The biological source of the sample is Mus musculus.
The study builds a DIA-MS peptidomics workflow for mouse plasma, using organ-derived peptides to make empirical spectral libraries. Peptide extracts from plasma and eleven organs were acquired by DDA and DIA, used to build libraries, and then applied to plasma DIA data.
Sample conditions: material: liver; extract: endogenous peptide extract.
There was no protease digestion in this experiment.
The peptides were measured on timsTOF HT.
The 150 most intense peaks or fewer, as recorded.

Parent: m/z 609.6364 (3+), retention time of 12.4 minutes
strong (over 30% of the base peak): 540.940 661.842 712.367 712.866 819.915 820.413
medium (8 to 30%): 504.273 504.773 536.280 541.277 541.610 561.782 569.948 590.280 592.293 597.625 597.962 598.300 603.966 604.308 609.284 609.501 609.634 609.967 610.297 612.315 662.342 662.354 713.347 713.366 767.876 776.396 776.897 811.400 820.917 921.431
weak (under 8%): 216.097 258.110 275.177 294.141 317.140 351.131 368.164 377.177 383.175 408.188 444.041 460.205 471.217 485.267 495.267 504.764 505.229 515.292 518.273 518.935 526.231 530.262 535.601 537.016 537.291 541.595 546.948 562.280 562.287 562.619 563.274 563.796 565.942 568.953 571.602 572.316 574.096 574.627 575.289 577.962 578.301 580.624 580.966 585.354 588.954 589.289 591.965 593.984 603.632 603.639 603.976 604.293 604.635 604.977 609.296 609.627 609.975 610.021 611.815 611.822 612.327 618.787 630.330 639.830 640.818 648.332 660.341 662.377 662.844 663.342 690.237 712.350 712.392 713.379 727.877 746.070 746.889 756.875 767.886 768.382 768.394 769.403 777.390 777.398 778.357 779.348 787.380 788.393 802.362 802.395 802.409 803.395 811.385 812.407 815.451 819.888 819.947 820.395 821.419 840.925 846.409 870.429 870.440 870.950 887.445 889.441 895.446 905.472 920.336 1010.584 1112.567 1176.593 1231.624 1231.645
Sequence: STSQTTVDSREVKNFQ [firm]
Modifications: none | Error: +3.7 ppm | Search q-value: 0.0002 | Protein: Ubiquinone biosynthesis O-methyltransferase, mitochondrial (Coq3, Q8BMS4) | Protein positions: 87-102 | Neutral mass: 1825.887 Da
Fragment ions: y14 2+ = 819.915; y12 2+ = 712.367; y14 2+ 13C = 820.413; y12 2+ 13C = 712.866; y11 2+ = 661.842; y13 2+ 13C = 776.897; y11 2+ 13C = 662.342; y13 2+ = 776.396; y8 2+ = 504.273; y14-NH3 2+ = 811.400; y14 2+ 13C2 = 820.917; y13-NH3 2+ = 767.876; y8 2+ 13C = 504.773; y4 = 536.280; precursor 3+ = 609.634; precursor-NH3 3+ = 603.966; y12 2+ 13C2 = 713.366; y9 2+ = 561.782; y15 3+ = 580.624; y9 2+ 13C = 562.280; y3 = 408.188; y13-NH3 2+ 13C = 768.382; b3-H2O = 258.110; precursor-H2O 3+ = 603.632; y14 2+ 13C3 = 821.419; y8-H2O 2+ = 495.267; y9 2+ 13C = 562.287; y14 3+ = 546.948; y15 2+ = 870.429; y11 2+ 13C3 = 663.342; y13 2+ 13C2 = 777.398; y4-H2O = 518.273; b5 = 505.229; b8-H2O = 802.362; y2 = 294.141; b15 2+ = 840.925; y11 2+ 13C2 = 662.844